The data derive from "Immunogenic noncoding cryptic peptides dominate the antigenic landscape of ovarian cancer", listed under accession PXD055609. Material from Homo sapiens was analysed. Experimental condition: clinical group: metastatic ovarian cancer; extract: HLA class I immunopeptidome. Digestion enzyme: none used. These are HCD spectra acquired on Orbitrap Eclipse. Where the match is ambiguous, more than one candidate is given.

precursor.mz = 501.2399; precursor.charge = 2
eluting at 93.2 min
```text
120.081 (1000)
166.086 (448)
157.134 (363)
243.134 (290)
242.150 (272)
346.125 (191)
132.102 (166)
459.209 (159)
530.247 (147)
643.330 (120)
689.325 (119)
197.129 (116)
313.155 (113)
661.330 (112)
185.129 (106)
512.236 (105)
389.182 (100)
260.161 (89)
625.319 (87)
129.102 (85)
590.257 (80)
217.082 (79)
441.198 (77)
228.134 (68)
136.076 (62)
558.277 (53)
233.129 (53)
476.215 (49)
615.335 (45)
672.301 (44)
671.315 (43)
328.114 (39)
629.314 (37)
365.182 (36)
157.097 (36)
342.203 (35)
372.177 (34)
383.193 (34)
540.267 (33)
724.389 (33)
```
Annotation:
ion	m/z
imm(F)	120.081
y1	166.086
b7	689.325
y2	313.155
a7	661.330
int PYQ	389.182
b6	590.257
imm(Y)	136.076
b4	476.215
b7-NH3	672.301
b7-H2O	671.315
a2	157.097
Potential peptides:
  SPYQGGVFF [almost certain]
Mods: none
Formula: C49H64N10O13
Precursor error: -0.2 ppm
Matched intensity: 43%
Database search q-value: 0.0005
Residues whose order the peaks leave open: S1-Q4